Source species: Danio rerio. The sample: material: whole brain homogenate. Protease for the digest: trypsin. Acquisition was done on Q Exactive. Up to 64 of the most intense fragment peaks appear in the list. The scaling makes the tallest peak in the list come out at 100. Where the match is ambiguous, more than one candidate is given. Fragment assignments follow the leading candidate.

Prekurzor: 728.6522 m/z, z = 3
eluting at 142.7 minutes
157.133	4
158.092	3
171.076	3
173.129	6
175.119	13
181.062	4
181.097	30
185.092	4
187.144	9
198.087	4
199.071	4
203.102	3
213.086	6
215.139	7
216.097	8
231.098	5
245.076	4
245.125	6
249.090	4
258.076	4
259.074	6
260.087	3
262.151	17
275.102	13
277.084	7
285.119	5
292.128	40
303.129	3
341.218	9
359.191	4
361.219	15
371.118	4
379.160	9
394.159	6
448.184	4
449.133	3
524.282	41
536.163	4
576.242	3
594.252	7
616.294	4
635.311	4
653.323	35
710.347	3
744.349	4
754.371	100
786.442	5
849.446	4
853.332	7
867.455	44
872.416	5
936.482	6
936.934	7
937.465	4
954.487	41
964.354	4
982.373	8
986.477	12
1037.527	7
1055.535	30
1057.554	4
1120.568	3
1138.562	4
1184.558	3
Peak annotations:
- 175.12: y_1
- 262.15: y_2
- 361.22: y_3
- 524.28: y_4
- 653.32: y_5
- 754.37: y_6
- 867.46: y_7
- 954.49: y_8
- 1055.54: y_9
- 292.13: b_2
- 379.16: b_3
- 594.25: b_5
- 853.33: b_8
- 982.37: b_9
- 158.09: y_1-NH3
- 245.13: y_2-NH3
- 635.31: y_5-H2O
- 849.45: y_7-H2O
- 936.48: y_8-H2O
- 937.47: y_8-NH3
- 1037.53: y_9-H2O
- 1184.56: y_10-H2O
- 275.10: b_2-NH3
- 448.18: b_4-H2O
- 576.24: b_5-H2O
- 964.35: b_9-H2O
- 187.14: int. LT-CO
- 198.09: int. QS-H2O
- 203.10: int. TE-CO
- 213.09: int. TE-H2O
- 215.14: int. LT
- 216.10: int. QS
- 231.10: int. TE
- 245.08: int. DE
- 249.09: int. M[Oxidation]T
- 259.07: int. EM[Oxidation]-H2O
- 260.09: int. SGD
- 277.08: int. EM[Oxidation]
- 285.12: int. QSS-H2O
- 303.13: int. QSS
- 394.16: int. TEY
- 449.13: int. GDEM[Oxidation]
Best match: YQSSQSGDEM[Oxidation]TSLTEYVSR
Probability correct: 99%
Modifications: oxidation on M10
Formula: C89H138N24O38S
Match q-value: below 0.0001
Protein match: Heat shock protein HSP 90-beta (hsp90ab1, O57521)
Location: 456-474
Species: Danio rerio
Precursor neutral mass: 2182.935 Da